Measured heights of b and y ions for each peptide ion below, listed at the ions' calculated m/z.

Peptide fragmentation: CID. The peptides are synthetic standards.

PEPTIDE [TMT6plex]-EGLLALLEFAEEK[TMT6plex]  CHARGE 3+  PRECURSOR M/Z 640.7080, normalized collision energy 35
(359.213, 3) b1|(376.276, 100) y1|
(426.737, 8) y5^2|(491.258, 4) y6^2|
(505.318, 76) y2|(529.318, 6) b3|
(547.800, 3) y7^2|(604.342, 1) y8^2|
(634.361, 42) y3|(705.398, 27) y4|
(713.440, 13) b5|(781.456, 4) y12^2|
(826.524, 34) b6|(852.466, 13) y5|
(939.608, 15) b7|(981.509, 6) y6|
(1068.650, 37) b8|(1215.719, 6) b9|
(1286.756, 4) b10

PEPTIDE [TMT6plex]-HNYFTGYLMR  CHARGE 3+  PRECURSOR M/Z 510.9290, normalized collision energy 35
(175.119, 3) y1|(241.140, 26) b2^2|
(291.657, 8) y4^2|(306.159, 4) y2|
(320.168, 2) y5^2|(322.671, 100) b3^2|
(367.229, 14) b1|(370.692, 12) y6^2|
(396.206, 42) b4^2|(419.243, 14) y3|
(444.226, 23) y7^2|(446.729, 54) b5^2|
(475.240, 19) b6^2|(481.272, 26) b2|
(556.772, 4) b7^2|(582.307, 26) y4|
(613.314, 2) b8^2|(639.328, 68) y5|
(644.335, 33) b3|(678.834, 2) b9^2|
(740.376, 84) y6|(791.404, 8) b4|
(887.444, 41) y7|(1050.508, 1) y8

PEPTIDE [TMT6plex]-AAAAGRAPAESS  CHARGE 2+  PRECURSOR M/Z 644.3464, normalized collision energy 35
(301.207, 25) b1|(364.224, 33) b6^2|
(372.244, 24) b2|(399.743, 13) b7^2|
(443.282, 24) b3|(448.269, 4) b8^2|
(483.788, 14) b9^2|(490.214, 16) y5|
(514.319, 18) b4|(548.309, 100) b10^2|
(561.251, 10) y6|(571.340, 10) b5|
(591.825, 65) b11^2|(717.353, 3) y7|
(727.441, 12) b6|(774.374, 18) y8|
(798.478, 8) b7|(845.411, 23) y9|
(916.448, 29) y10|(966.568, 3) b9|
(987.485, 42) y11|(1095.611, 4) b10

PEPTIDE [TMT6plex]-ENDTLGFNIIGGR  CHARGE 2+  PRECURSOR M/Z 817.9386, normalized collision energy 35
(289.162, 3) y3|(359.213, 10) b1|
(402.246, 4) y4|(473.256, 8) b2|
(515.330, 4) y5|(588.283, 88) b3|
(629.373, 6) y6|(689.330, 12) b4|
(776.441, 6) y7|(802.414, 14) b5|
(833.463, 19) y8|(859.436, 16) b6|
(946.547, 12) y9|(1006.504, 9) b7|
(1047.595, 100) y10|(1120.547, 18) b8|
(1162.621, 7) y11|(1233.631, 13) b9|
(1276.664, 15) y12|(1346.715, 7) b10|
(1403.737, 2) b11|(1460.758, 6) b12

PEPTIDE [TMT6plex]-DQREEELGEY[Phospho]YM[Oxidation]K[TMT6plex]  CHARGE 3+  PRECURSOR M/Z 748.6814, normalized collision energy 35
(315.182, 6) b3^2|(343.691, 2) y3^2|
(345.197, 63) b1|(376.276, 30) y1|
(379.703, 13) b4^2|(444.225, 33) b5^2|
(465.206, 2) y4^2|(473.256, 6) b2|
(508.746, 48) b6^2|(523.311, 9) y2|
(529.727, 2) y5^2|(558.238, 5) y6^2|
(565.288, 100) b7^2|(593.799, 50) b8^2|
(614.780, 3) y7^2|(629.357, 3) b3|
(658.320, 57) b9^2|(679.301, 6) y8^2|
(686.374, 19) y3|(758.399, 2) b4|
(779.835, 33) b10^2|(808.344, 2) y10^2|
(861.367, 25) b11^2|(886.394, 5) y11^2|
(887.442, 4) b5|(929.404, 14) y4|
(934.884, 8) b12^2|(950.424, 5) y12^2|
(1016.485, 5) b6|(1058.447, 6) y5|
(1115.468, 28) y6|(1129.569, 4) b7|
(1186.590, 2) b8|(1228.552, 11) y7|
(1357.595, 2) y8

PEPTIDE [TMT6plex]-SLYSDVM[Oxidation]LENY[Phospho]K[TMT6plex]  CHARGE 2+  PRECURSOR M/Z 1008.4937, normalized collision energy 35
(317.202, 8) b1|(376.276, 16) y1|
(430.286, 14) b2|(561.759, 1) y6^2|
(593.350, 27) b3|(611.293, 4) y7^2|
(619.305, 11) y2|(680.382, 12) b4|
(733.348, 35) y3|(793.854, 2) y10^2|
(795.409, 100) b5|(850.396, 4) y11^2|
(862.391, 10) y4|(894.477, 41) b6|
(975.475, 66) y5|(1041.512, 17) b7|
(1122.510, 21) y6|(1154.596, 13) b8|
(1221.579, 46) y7|(1283.639, 19) b9|
(1336.606, 7) y8|(1397.682, 6) b10|
(1423.638, 15) y9|(1586.701, 9) y10|
(1640.712, 7) b11|(1699.785, 5) y11

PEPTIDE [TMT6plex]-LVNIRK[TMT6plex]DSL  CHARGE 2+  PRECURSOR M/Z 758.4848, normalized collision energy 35
(343.254, 6) b1|(442.323, 4) b2|
(537.827, 1) y7^2|(556.366, 5) b3|
(587.361, 2) y8^2|(591.908, 3) b6^2|
(649.421, 100) b7^2|(669.450, 3) b4|
(691.419, 4) y4|(692.937, 11) b8^2|
(825.551, 3) b5|(847.520, 2) y5|
(960.604, 2) y6|(1074.647, 4) y7|
(1173.715, 6) y8

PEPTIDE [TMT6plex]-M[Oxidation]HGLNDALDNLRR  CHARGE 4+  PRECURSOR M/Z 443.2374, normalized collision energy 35
(175.119, 4) y1|(257.636, 23) b2^2|
(279.677, 38) y4^2|(286.147, 28) b3^2|
(342.689, 9) b4^2|(377.206, 2) b1|
(393.733, 2) y6^2|(399.710, 4) b5^2|
(400.555, 4) y10^3|(429.251, 26) y7^2|
(457.224, 11) b6^2|(486.765, 11) y8^2|
(492.742, 9) b7^2|(514.265, 11) b2|
(532.610, 6) b12^3|(543.786, 100) y9^2|
(549.284, 2) b8^2|(558.347, 2) y4|
(571.286, 4) b3|(600.328, 19) y10^2|
(606.798, 19) b9^2|(628.839, 26) y11^2

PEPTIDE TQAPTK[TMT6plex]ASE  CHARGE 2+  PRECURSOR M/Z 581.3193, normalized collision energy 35
(230.114, 32) b2|(235.092, 2) y2|
(301.151, 36) b3|(306.130, 1) y3|
(398.203, 1) b4|(428.758, 12) b6^2|
(431.248, 34) y6^2|(464.277, 21) b7^2|
(466.766, 65) y7^2|(499.251, 15) b5|
(507.793, 27) b8^2|(530.795, 2) y8^2|
(663.387, 3) y4|(764.435, 3) y5|
(856.509, 7) b6|(861.488, 100) y6|
(927.546, 4) b7|(932.525, 58) y7

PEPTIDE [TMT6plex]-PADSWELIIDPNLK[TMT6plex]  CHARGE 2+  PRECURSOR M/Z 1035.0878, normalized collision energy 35
(376.276, 3) y1|(398.260, 1) b2|
(489.360, 4) y2|(513.287, 18) b3|
(600.319, 2) b4|(603.403, 2) y3|
(700.456, 100) y4|(786.398, 4) b5|
(815.482, 8) y5|(915.441, 18) b6|
(928.567, 8) y6|(1141.609, 17) b8|
(1154.735, 5) y8|(1254.693, 11) b9|
(1283.777, 2) y9|(1369.720, 65) b10|
(1469.857, 1) y10|(1556.889, 8) y11|
(1693.900, 1) b13

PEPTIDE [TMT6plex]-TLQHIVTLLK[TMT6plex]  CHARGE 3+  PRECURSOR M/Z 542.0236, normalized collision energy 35
(355.213, 75) b4^2|(376.276, 52) y1|
(411.755, 100) b5^2|(461.290, 76) b6^2|
(489.360, 84) y2|(511.813, 48) b7^2|
(568.355, 27) b8^2|(572.361, 13) b3|
(602.444, 19) y3|(624.898, 35) b9^2|
(703.492, 52) y4|(709.419, 15) b4|
(802.560, 46) y5|(822.503, 3) b5|
(915.644, 3) y6|(921.572, 1) b6

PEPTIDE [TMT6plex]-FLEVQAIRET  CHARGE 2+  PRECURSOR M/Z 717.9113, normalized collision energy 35
(377.239, 38) b1|(405.209, 11) y3|
(490.323, 28) b2|(518.293, 7) y4|
(589.330, 13) y5|(593.861, 94) b8^2|
(619.365, 100) b3|(658.382, 97) b9^2|
(816.457, 54) y7|(846.492, 32) b5|
(917.529, 45) b6|(945.500, 31) y8|
(1030.613, 27) b7|(1058.584, 44) y9

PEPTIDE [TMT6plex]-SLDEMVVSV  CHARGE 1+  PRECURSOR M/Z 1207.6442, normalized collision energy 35
(430.286, 2) b2|(545.313, 24) b3|
(674.356, 21) b4|(805.396, 48) b5|
(904.465, 89) b6|(1003.533, 100) b7|
(1090.565, 34) b8

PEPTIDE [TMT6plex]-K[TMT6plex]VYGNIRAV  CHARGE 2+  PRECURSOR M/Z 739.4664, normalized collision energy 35
(229.658, 6) y4^2|(345.224, 3) y3|
(453.794, 1) b4^2|(458.309, 5) y4|
(510.816, 24) b5^2|(567.358, 24) b6^2|
(572.352, 1) y5|(587.428, 32) b1|
(629.373, 12) y6|(645.408, 100) b7^2|
(680.927, 59) b8^2|(686.497, 16) b2|
(792.436, 23) y7|(849.560, 11) b3|
(891.505, 32) y8|(906.581, 4) b4|
(1020.624, 12) b5|(1133.708, 8) b6